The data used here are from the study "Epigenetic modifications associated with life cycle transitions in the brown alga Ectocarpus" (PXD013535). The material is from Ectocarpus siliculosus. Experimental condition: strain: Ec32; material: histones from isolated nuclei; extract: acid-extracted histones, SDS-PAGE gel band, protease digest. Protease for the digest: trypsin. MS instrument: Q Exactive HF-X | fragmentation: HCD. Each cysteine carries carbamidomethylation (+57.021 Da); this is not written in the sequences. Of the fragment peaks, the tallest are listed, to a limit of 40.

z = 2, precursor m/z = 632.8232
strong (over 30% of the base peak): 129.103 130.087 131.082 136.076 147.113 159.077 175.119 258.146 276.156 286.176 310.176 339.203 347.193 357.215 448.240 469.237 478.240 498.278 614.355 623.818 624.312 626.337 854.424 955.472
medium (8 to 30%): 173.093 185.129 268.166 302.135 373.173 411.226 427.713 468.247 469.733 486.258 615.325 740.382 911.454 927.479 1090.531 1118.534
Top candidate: RNNIQNNTYK
Confidence: firm, 99%
Mods: none | Precursor mass error: -0.1 ppm | Protein match: Small ribosomal subunit protein bS20c (rps20, D1J786) | Species: Ectocarpus siliculosus | Observed mass: 1263.632 Da | Residues the ladder does not order: R1-I4
Peaks accounted for:
y1-H2O 129.10
y1-NH3 130.09
imm(Y) 136.08
y1 147.11
y2 310.18
y3 411.23
b7 2+ 427.71
b8-H2O 2+ 469.24
b8 2+ 478.24
b4 498.28
precursor-H2O 2+ 623.82
precursor-NH3 2+ 624.31
b5 626.34
b6 740.38
b7 854.42
a8 927.48
b8 955.47
y9-H2O 1090.53
b9 1118.53